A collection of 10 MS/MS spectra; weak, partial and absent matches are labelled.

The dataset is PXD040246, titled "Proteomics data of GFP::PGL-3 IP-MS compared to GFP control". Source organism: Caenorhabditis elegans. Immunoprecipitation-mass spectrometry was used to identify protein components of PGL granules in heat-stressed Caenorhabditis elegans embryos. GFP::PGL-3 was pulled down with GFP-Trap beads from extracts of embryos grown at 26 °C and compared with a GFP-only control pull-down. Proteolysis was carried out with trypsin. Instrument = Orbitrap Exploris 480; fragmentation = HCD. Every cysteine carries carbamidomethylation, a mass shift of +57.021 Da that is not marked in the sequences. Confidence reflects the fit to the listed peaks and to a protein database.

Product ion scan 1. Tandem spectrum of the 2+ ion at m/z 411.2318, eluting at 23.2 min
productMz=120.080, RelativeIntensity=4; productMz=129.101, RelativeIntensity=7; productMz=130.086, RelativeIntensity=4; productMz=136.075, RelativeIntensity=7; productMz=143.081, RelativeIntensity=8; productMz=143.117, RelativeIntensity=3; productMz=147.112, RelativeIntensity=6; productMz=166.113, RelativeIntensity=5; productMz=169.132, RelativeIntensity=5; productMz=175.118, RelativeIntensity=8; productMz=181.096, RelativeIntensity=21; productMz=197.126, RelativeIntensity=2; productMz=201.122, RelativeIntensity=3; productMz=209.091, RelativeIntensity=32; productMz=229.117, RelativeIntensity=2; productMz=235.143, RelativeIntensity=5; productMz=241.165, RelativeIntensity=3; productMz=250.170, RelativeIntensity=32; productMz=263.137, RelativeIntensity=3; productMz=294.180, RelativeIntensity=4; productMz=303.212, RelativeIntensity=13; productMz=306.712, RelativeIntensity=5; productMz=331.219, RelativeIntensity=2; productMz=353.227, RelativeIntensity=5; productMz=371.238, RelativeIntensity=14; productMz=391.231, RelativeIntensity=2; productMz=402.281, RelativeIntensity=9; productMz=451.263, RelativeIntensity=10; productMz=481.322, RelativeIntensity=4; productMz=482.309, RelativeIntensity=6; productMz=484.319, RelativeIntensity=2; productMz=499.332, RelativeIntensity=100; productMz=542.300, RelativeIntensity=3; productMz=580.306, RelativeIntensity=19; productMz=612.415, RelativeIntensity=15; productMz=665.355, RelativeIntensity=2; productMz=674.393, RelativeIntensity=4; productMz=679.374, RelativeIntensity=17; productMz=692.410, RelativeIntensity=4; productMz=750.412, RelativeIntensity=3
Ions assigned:
175.12 → y1
451.26 → y3
580.31 → y4
679.37 → y5
750.41 → y6
143.08 → b2
136.08 → immonium Y
Potential peptides: {"AAVEYLR": "probable, 90%"}
PTMs: none; Explained intensity: 18%; Protein: DRBM domain-containing protein (rde-4, G5EBF5)

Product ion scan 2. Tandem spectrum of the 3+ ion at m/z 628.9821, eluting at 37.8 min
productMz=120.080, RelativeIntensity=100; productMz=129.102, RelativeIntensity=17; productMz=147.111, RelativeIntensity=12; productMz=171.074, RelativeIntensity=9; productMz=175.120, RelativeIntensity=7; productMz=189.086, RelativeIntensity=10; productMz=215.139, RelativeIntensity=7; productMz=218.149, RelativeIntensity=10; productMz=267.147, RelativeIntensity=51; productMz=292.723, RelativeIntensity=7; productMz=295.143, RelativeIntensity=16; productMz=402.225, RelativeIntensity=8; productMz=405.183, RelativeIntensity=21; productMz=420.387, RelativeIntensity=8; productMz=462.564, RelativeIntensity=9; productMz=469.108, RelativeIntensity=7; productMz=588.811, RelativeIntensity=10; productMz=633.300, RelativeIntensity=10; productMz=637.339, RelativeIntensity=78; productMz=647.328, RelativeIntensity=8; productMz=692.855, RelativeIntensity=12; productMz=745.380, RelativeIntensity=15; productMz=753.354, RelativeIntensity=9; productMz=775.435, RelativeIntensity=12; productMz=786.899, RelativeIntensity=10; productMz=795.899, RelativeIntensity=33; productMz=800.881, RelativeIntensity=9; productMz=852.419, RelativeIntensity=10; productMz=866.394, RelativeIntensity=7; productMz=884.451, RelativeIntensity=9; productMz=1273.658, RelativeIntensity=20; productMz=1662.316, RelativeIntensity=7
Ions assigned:
175.12 → y1
647.33 → y5
775.44 → y6
588.81 → y10^2
1273.66 → y11
637.34 → y11^2
745.38 → y13^2
795.90 → y14^2
295.14 → b2
692.86 → y12-18^2
786.90 → y14-18^2
267.15 → a2
171.07 → internal-TS-18
189.09 → internal-TS
215.14 → internal-LT
120.08 → immonium F
Potential peptides: {"FFTSEPSSNLKEELTR": "probable, 90%"}
PTMs: none; Explained intensity: 71%; Protein: Moesin/ezrin/radixin homolog 1 (frm-2, H2KZV9)

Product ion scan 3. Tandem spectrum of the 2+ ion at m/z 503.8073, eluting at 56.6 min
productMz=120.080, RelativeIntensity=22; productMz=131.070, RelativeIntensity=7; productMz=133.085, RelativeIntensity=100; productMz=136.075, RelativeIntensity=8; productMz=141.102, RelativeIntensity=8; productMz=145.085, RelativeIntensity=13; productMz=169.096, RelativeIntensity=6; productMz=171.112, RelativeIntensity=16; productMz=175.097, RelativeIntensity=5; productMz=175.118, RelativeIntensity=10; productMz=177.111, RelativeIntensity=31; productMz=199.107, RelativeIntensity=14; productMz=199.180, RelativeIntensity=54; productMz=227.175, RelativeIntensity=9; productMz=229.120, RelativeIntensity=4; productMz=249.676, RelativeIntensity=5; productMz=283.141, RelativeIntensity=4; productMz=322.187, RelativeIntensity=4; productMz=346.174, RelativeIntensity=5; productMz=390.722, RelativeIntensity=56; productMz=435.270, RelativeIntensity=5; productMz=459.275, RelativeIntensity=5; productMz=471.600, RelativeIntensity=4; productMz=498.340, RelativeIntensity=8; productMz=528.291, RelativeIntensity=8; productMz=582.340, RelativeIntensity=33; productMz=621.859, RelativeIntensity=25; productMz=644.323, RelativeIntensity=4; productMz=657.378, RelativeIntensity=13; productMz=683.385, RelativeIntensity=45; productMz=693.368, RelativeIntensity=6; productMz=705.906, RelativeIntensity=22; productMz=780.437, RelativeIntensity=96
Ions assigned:
175.12 → y1
322.19 → y2
435.27 → y3
582.34 → y4
683.39 → y5
780.44 → y6
390.72 → y6^2
227.18 → b2
199.18 → a2
171.11 → internal-PT-28
199.11 → internal-PT
346.17 → internal-PTF
120.08 → immonium F
Potential peptides: {"LIPTFIFR": "confident, 99%"}
PTMs: none; Explained intensity: 56%; Protein: DUF3453 domain-containing protein (symk-1, O16929)

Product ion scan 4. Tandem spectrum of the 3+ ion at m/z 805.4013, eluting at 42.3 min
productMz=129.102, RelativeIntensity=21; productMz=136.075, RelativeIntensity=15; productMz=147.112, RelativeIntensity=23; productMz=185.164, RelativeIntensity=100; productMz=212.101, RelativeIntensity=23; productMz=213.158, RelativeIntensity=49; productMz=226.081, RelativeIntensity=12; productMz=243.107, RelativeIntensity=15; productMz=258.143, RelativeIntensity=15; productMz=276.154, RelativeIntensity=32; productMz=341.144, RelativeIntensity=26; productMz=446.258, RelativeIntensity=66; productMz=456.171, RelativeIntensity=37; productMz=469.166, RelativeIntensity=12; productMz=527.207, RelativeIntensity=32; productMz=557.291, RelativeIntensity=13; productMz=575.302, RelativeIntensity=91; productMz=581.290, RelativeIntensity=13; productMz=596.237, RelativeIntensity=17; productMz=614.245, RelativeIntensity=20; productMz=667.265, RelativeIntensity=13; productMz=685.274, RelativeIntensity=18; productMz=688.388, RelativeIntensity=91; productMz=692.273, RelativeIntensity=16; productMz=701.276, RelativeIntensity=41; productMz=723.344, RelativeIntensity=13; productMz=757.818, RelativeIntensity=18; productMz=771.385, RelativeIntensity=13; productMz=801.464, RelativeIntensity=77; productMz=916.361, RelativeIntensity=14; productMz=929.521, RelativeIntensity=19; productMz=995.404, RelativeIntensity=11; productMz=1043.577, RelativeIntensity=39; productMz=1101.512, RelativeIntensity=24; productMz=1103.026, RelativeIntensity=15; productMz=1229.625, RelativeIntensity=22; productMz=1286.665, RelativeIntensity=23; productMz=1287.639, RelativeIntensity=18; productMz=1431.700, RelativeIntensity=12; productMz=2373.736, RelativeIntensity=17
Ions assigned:
147.11 → y1
276.15 → y2
446.26 → y4
575.30 → y5
688.39 → y6
801.46 → y7
929.52 → y8
1043.58 → y9
1229.63 → y11
1286.67 → y12
1101.51 → y22^2
213.16 → b2
129.10 → y1-18
258.14 → y2-18
557.29 → y5-18
185.16 → a2
212.10 → internal-PN
243.11 → internal-NQ
341.14 → internal-PNE
456.17 → internal-PNED
527.21 → internal-PNEDA
Potential peptides: {"IVPNEDASASGSGGENQLIEGLEK": "probable, 90%"}
PTMs: none; Explained intensity: 73%; Protein: TPX2 domain-containing protein (tpxl-1, G5EDE7)

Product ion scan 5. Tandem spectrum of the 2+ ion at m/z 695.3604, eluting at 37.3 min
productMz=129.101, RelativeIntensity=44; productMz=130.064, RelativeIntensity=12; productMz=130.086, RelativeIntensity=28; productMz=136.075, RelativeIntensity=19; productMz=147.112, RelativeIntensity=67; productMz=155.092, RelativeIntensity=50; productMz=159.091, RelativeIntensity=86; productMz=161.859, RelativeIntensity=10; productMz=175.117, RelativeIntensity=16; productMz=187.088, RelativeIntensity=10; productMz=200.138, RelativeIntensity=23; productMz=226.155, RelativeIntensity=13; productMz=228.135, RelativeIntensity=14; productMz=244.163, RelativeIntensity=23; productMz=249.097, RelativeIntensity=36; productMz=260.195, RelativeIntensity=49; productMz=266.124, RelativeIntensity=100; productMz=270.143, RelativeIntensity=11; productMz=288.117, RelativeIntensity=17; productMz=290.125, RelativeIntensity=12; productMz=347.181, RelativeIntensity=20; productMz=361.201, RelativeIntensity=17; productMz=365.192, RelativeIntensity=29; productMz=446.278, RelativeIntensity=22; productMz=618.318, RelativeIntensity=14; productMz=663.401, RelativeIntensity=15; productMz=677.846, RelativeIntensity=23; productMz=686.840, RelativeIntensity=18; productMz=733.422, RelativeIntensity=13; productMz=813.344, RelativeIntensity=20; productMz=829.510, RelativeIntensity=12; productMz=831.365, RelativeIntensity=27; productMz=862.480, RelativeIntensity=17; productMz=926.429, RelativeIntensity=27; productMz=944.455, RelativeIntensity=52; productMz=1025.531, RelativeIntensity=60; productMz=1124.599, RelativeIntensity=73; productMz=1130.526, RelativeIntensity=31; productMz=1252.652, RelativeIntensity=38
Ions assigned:
147.11 → y1
260.20 → y2
446.28 → y3
733.42 → y6
862.48 → y7
1025.53 → y8
1124.60 → y9
1252.65 → y10
266.12 → b2
365.19 → b3
831.37 → b7
944.46 → b8
1130.53 → b9
129.10 → y1-18
130.09 → y1-17
618.32 → y10-17^2
249.10 → b2-17
347.18 → b3-18
813.34 → b7-18
926.43 → b8-18
686.84 → parent-17^2
200.14 → internal-QV-28
228.14 → internal-QV
136.08 → immonium Y
159.09 → immonium W
Potential peptides: {"HQVYESSLWLK": "confident, 99%"}
PTMs: none; Explained intensity: 79%; Protein: RNA polymerase-associated protein CTR9 (ctr-9, Q03560)

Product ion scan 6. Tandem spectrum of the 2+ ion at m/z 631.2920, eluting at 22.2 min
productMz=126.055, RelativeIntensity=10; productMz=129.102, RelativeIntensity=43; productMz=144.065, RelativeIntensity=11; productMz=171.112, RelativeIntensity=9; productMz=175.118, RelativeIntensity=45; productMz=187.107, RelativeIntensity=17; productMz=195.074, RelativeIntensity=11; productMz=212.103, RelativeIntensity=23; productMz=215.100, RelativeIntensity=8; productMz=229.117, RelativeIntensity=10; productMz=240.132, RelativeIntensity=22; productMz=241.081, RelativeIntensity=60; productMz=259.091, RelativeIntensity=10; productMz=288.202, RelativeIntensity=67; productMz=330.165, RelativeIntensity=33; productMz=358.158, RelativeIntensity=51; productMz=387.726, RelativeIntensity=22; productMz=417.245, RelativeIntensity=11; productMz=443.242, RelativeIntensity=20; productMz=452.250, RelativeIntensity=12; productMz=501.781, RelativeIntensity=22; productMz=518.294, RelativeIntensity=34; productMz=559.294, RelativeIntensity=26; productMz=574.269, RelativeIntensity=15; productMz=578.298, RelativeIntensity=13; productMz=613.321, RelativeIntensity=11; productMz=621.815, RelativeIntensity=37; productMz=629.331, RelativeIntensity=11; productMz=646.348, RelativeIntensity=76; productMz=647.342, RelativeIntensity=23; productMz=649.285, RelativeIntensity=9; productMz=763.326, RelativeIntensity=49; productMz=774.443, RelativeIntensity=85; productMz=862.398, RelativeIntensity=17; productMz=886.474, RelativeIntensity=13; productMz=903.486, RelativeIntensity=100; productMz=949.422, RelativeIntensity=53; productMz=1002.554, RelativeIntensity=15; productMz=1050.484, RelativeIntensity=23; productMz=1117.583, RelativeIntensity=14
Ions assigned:
175.12 → y1
649.29 → y4
763.33 → y5
862.40 → y6
949.42 → y7
1050.48 → y8
574.27 → y9^2
212.10 → b2
195.07 → b2-17
Potential peptides: {"NPTSVNCWQR": "confident, 99%"}
PTMs: only the fixed ones; Explained intensity: 21%; Protein: Pre-mRNA-splicing factor SYF1 (syf-1, P91175)

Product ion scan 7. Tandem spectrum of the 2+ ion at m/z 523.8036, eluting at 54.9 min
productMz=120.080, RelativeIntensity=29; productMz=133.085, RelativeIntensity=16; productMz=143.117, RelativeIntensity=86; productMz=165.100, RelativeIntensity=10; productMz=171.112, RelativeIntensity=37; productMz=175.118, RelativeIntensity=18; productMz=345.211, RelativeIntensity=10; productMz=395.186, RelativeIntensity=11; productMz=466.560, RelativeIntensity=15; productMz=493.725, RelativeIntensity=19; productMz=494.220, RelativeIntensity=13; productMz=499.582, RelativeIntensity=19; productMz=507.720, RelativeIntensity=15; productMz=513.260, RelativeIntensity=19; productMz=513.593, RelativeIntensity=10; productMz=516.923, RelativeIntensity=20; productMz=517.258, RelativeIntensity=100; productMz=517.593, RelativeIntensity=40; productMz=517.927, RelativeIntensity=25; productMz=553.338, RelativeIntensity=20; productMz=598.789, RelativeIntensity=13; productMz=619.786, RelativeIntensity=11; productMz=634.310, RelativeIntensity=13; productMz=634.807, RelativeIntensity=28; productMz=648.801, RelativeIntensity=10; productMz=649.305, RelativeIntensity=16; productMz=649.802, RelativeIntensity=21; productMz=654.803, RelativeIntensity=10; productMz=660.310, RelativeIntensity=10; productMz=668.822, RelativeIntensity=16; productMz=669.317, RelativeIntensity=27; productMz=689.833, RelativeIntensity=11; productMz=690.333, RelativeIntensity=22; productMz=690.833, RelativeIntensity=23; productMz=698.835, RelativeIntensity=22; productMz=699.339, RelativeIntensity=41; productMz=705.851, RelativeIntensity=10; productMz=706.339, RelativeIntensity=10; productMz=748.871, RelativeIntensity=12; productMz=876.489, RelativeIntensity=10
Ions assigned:
175.12 → y1
876.49 → y8
171.11 → b2
143.12 → a2
120.08 → immonium F
Potential peptides: {"GLAAELFGLR": "possible, 60%", "something else": "possible, 40%"}

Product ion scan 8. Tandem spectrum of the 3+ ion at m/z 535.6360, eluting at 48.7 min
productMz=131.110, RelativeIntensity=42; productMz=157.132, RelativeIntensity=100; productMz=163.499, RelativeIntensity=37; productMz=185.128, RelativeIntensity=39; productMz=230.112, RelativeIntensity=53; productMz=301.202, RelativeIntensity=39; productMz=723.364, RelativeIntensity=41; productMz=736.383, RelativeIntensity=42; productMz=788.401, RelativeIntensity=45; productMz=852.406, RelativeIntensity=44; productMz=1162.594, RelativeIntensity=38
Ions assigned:
723.36 → y6
852.41 → y7
185.13 → b2
157.13 → a2
230.11 → internal-TQ
Potential peptides: {"ALTQLLIENM[Oxidation]TLTK": "possible, 60%", "something else": "possible, 40%"}

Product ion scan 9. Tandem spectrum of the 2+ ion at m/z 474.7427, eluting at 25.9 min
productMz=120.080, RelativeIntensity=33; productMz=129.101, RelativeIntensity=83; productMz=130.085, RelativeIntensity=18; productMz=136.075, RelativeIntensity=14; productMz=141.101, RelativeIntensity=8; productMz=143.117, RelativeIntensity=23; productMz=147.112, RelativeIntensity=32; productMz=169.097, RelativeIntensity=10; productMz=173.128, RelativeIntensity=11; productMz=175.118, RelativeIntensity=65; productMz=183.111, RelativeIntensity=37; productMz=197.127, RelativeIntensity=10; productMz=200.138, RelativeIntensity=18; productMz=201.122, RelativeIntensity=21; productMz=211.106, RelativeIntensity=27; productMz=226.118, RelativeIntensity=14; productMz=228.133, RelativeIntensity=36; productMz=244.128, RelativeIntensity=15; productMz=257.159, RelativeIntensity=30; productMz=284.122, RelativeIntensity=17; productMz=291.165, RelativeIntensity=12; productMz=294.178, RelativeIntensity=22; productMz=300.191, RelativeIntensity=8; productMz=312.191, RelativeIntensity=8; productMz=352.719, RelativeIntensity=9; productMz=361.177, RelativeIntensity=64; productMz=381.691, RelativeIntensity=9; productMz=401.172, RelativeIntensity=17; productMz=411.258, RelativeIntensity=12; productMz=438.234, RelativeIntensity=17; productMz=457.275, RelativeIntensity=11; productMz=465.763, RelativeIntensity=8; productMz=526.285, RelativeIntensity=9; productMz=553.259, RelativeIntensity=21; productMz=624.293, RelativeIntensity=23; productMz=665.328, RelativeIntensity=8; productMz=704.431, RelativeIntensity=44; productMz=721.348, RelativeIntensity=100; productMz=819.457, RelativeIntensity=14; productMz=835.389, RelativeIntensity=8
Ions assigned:
147.11 → y1
291.17 → y3
438.23 → y4
553.26 → y5
624.29 → y6
721.35 → y7
361.18 → y7^2
835.39 → y8
228.13 → b2
129.10 → y1-18
130.09 → y1-17
211.11 → b2-17
200.14 → a2
141.10 → internal-PA-28
169.10 → internal-PA
284.12 → internal-PAD
120.08 → immonium F
Potential peptides: {"LNPADFGSK": "confident, 99%"}
PTMs: none; Explained intensity: 56%; Protein: Small ribosomal subunit protein mS25 (mrps-25, Q9N361)

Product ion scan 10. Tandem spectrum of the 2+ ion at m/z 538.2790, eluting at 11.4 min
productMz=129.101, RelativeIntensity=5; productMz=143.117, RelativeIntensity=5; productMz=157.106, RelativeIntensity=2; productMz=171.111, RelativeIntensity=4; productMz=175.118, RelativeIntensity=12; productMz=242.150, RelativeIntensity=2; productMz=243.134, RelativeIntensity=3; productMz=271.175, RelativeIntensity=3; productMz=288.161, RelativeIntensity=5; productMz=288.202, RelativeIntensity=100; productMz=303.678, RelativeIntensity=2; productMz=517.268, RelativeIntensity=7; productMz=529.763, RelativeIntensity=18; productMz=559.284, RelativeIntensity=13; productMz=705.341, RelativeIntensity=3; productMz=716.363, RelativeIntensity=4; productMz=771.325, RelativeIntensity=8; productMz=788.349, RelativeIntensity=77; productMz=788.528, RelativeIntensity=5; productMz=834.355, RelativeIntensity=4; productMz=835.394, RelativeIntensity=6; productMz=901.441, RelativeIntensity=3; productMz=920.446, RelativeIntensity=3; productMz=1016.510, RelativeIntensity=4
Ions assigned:
175.12 → y1
288.20 → y2
517.27 → y4
559.28 → b5
788.35 → b7
901.44 → b8
157.11 → y1-18
271.18 → y2-17
771.33 → b7-17
529.76 → parent-17^2
Potential peptides: {"RSVTDNDIR": "probable, 90%"}
PTMs: none; Explained intensity: 82%